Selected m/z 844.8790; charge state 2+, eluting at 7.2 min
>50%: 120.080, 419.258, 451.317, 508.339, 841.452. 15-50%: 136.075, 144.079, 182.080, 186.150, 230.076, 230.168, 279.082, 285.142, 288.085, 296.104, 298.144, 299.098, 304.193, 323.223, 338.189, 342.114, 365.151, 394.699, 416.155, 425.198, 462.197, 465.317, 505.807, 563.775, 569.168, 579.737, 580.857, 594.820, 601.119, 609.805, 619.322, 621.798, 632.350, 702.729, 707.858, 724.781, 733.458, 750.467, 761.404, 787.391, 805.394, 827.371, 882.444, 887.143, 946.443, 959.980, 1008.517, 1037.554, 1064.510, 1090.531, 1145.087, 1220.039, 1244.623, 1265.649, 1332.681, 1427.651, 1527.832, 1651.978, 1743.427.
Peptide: [TMTpro]-NPDSSTTGPWC[Carbamidomethyl]Y, 75%
Measured neutral mass: 1687.743 Da
Explained peaks:
- y1, 182.080
- y2, 342.114
- b1, 419.258
- b5, 805.394
- b8, 1064.510
- b5-H2O, 787.391
- imm. Y, 136.075

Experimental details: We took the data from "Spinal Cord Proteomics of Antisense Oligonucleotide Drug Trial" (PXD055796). Origin (species): Homo sapiens. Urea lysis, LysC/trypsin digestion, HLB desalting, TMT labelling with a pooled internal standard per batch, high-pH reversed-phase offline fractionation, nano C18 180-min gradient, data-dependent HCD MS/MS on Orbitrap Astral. Sample conditions: run type: fraction series; material: spinal cord tissue; extract: high-pH reversed-phase peptide fraction; fraction: 56. Cleaved with trypsin. Measured on Orbitrap Astral (HCD).